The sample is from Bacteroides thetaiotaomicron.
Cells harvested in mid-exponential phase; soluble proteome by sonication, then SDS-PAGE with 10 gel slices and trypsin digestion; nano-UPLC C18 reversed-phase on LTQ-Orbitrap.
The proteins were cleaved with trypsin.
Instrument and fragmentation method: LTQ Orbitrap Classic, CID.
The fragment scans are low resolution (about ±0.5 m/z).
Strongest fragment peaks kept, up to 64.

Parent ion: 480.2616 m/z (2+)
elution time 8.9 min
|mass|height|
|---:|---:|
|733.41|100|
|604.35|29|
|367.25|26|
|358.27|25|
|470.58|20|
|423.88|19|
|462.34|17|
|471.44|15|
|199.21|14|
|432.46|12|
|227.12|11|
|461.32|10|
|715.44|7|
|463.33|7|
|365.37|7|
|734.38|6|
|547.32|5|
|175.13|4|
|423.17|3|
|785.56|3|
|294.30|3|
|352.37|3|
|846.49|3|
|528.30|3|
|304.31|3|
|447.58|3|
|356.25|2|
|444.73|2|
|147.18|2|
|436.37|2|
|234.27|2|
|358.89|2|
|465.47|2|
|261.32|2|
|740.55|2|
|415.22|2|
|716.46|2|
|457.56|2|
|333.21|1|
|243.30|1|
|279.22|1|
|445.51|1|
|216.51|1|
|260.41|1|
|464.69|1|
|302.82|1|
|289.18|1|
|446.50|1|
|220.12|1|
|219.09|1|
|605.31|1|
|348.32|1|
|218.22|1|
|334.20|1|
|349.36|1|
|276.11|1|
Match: LLEDNTVR
Confidence: leaning
Other contenders: LLQSNDAAK [doubtful]
More than one sequence is compatible with the scan.
Fragment matches (first sequence): 175.13 -> y1+, 604.35 -> y5+, 733.41 -> y6+, 367.25 -> y6++, 846.49 -> y7+, 423.88 -> y7++, 227.12 -> b2+, 785.56 -> b7+, 358.27 -> y3-NH3+, 715.44 -> y6-H2O+, 199.21 -> a2+, 605.31 -> y5+ isotope, 734.38 -> y6+ isotope